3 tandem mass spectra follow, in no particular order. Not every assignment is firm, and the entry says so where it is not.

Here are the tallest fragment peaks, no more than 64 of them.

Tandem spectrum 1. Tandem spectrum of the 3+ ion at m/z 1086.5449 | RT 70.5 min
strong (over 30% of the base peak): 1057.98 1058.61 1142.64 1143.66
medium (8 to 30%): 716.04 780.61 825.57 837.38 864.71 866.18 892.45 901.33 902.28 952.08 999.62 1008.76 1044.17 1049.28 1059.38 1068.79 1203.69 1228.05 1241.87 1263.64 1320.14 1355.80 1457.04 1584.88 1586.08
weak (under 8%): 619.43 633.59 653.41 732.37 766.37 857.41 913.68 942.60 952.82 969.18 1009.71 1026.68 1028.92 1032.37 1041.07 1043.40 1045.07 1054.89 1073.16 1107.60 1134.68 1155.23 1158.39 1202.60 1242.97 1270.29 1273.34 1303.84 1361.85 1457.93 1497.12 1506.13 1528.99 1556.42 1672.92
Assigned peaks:
mz,ion
619.43,y5
732.37,y6 +I
1142.64,y10
1241.87,y11 +V
1355.80,y12 +N
1457.04,y13 +T
1584.88,y15 +GA
1028.92,y19(2+)
1032.37,b10
1202.60,b12 +GI
1303.84,b13 +T
837.38,b16(2+) +QQ(deam)I
866.18,b17(2+) +G
901.33,b18(2+) +A
952.08,b19(2+) +T
1058.61,b21(2+) +NV
1228.05,b24(2+) +PLE
1263.64,b25(2+) +A
1320.14,b26(2+) +I
1556.42,b30(2+)
892.45,b18-H2O(2+)
1143.66,y10+i
1242.97,y11+i
1457.93,y13+i
Sequence: HTHVQDGEAGGITQQ(deam)IGATNVPLEAINEQTK
Certainty: about even
Other contenders: HTHVQDGEAGGITQ(deam)QIGATNVPLEAINEQTK - about even; HTHVQ(deam)DGEAGGITQQIGATNVPLEAINEQTK - less likely
These differ only in where the modification sits.

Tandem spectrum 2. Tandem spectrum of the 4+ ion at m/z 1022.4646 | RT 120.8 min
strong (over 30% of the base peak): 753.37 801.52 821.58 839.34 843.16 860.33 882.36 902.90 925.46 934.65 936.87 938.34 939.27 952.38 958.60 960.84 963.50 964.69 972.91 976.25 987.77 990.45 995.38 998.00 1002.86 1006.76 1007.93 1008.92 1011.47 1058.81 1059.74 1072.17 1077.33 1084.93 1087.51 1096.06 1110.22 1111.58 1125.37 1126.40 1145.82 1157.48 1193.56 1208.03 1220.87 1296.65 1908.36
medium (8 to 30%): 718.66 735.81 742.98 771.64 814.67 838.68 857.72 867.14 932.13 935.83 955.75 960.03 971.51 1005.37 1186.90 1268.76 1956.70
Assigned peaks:
mz,ion
1111.58,y9
1059.74,y19(2+)
1268.76,b12
814.67,b15(2+) +DMI
1956.70,b36(2+)
Sequence: SLGQNPTEAELQDMINEVDADGN(deam)GTIDFPEFLTM(ox)MAR
Certainty: less likely
Other contenders: SLGQNPTEAELQDMINEVDADGN(deam)GTIDFPEFLTMM(ox)AR - less likely; SLGQNPTEAELQDMINEVDADGNGTIDFPEFLTM(ox)MAR via the M+1 peak - less likely

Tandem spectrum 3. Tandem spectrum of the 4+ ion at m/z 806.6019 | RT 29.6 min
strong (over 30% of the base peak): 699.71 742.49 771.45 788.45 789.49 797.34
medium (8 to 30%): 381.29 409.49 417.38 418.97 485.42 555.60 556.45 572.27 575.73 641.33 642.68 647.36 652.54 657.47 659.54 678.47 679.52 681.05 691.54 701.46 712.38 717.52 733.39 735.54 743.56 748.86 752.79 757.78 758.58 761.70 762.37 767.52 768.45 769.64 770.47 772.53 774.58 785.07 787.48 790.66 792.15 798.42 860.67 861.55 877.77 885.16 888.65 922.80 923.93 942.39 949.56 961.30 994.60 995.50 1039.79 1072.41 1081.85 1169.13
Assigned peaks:
mz,ion
381.29,y3 +PHK
572.27,b5
797.34,b19(2+)
861.55,b21(2+) +AG
788.45,b19-H2O(2+)
Sequence: LKTDNAGDQHGGGGGGGGGAGAAGGGGGGENYDDPHK via the M+1 peak
Certainty: about even

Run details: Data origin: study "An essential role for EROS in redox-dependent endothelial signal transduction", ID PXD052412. Sample from Homo sapiens. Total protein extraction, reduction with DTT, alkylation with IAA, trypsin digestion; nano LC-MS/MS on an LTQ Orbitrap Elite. Sample details: strain: HUVEC; material: cells. Proteins were digested with trypsin. Run on LTQ Orbitrap Elite, fragmented with CID. Fragment m/z values are accurate only to about 0.5.